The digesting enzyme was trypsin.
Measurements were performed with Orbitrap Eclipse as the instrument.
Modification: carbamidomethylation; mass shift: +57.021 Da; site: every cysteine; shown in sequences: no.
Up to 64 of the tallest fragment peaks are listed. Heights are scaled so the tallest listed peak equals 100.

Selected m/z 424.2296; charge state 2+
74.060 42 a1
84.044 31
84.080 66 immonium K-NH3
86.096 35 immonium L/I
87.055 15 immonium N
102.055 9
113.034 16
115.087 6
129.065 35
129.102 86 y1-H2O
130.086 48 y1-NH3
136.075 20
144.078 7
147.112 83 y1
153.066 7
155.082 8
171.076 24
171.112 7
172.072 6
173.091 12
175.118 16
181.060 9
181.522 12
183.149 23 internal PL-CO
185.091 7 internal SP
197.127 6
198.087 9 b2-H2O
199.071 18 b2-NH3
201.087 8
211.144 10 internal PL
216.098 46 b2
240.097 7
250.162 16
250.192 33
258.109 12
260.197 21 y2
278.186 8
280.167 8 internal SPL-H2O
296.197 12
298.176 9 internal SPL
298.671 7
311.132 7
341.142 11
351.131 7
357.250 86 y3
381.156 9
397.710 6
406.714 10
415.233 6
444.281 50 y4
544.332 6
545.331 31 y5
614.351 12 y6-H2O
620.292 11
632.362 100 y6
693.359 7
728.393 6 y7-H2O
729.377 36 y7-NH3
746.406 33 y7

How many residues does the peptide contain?
The peptide is 8 residues long.

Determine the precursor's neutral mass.
The expression (m/z − 1.00728) × 2 evaluates to 846.445 Da.

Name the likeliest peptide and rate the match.
TNSTSPLK
Confidence in the match: very strong

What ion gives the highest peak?
The annotation at m/z 632.362 is y6, which stands for the last 6 residues (STSPLK), charge 1+.

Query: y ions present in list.
y1, y2, y3, y4, y5, y6 and y7.

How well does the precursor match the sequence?
The deviation from the calculated m/z of 424.2296 is -0.1 ppm.

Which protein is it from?
HNH nuclease domain-containing protein (KIW84_041654, A0A9D5ALM9, Pisum sativum), residues 22 to 29.